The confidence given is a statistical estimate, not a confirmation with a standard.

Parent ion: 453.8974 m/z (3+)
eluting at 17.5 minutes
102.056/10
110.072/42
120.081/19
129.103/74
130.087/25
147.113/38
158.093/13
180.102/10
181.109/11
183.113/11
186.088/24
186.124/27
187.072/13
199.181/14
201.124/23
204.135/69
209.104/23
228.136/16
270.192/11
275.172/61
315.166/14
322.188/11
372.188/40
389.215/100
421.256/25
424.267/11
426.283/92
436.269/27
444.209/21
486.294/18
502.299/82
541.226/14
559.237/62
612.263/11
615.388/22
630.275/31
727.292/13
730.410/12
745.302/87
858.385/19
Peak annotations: 102.056 imm. E, 129.103 y1-H2O, 130.087 y1-NH3, 147.113 y1, 158.093 int. NA-CO, 186.088 int. NA, 186.124 b2, 187.072 int. GE, 204.135 y2, 228.136 int. IN, 275.172 y3, 315.166 b3, 372.188 y4-NH3, 389.215 y4, 444.209 b4, 502.299 y5, 541.226 b5-H2O, 559.237 b5, 612.263 b6-H2O, 615.388 y6, 630.275 b6, 727.292 b7-H2O, 730.410 y7, 745.302 b7, 858.385 b8
Proposed peptide: KGEEDADLINAGK
Confidence in the match: 99%
Close rivals: -
Modified residues: none
Calculated monoisotopic mass: 1358.6678 Da
Mass error: +1.9 ppm
Intensity explained: 72%
Backbone bonds with an ion: 11 of 12
From protein: Succinyl-CoA:3-ketoacid-coenzyme A transferase (SMACR_05910, A0A8S8ZW97)
Location: 356-368
Protein's organism: Sordaria macrospora

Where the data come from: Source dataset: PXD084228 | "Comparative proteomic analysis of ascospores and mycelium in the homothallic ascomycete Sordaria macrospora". The sample comes from Sordaria macrospora. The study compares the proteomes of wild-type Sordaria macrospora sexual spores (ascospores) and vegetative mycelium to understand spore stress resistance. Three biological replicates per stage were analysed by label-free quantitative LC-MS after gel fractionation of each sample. Sample conditions: genotype: wild type; medium: SWG medium. The peptides come from proteins digested with trypsin. Mass spectrometer: Q Exactive HF. Fragmentation method: HCD.